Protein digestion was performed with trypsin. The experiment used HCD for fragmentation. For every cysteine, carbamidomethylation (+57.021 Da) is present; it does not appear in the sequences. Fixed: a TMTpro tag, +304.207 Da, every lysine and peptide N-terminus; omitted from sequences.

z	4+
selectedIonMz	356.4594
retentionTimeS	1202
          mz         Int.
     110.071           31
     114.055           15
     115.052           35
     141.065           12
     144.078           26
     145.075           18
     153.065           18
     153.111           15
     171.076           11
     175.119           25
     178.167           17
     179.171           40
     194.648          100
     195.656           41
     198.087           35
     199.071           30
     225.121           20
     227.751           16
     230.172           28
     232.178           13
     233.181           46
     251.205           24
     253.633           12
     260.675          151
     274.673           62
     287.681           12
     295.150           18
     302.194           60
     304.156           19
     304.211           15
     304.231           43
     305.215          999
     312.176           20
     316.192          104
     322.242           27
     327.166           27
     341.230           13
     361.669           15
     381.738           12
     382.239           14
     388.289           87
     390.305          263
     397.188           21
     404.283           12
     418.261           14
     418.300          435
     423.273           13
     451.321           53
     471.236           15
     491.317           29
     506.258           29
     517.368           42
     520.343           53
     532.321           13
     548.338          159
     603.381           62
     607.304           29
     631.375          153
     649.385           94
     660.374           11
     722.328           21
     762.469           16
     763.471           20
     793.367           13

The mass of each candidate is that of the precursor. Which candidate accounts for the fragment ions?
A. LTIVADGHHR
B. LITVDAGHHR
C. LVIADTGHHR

C = LVIADTGHHR.

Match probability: 99%
Matched peaks:
y1	175.119
y2	312.176
y3^2+	225.121
y4	506.258
y4^2+	253.633
y5	607.304
y5^2+	304.156
y6	722.328
y6^2+	361.669
y7	793.367
y7^2+	397.188
b1	418.300
b2	517.368
y2-NH3	295.150
a1	390.305
imm. H	110.071
whole tag	305.215